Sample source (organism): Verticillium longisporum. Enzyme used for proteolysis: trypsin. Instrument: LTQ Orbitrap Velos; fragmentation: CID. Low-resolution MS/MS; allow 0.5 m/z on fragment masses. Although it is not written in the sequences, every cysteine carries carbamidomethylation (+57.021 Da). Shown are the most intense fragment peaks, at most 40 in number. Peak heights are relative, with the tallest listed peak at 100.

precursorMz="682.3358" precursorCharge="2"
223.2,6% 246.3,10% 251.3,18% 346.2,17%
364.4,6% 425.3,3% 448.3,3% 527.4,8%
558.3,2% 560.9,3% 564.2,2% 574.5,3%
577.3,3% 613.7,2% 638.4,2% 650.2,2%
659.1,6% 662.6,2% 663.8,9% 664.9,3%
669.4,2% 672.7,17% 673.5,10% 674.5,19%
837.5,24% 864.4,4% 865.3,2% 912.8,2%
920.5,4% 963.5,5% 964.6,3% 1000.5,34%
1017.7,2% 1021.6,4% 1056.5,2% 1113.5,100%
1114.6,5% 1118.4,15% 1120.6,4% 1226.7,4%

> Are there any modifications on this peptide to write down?
No, nothing to report.

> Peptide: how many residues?
The peptide is 11 residues long.

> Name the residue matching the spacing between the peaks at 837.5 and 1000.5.
The gap is 163.0, which matches tyrosine (Y), residue mass 163.1.

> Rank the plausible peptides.
HIIYYPESDAR - 0.99

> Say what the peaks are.
246.3 -> y2; 448.3 -> y4; 577.3 -> y5; 674.5 -> y6; 837.5 -> y7; 1000.5 -> y8; 1113.5 -> y9; 1226.7 -> y10; 251.3 -> b2; 364.4 -> b3; 527.4 -> b4; 346.2 -> b3-H2O; 223.2 -> a2; 1114.6 -> y9 M+1

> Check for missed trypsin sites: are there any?
Missed cleavages: none.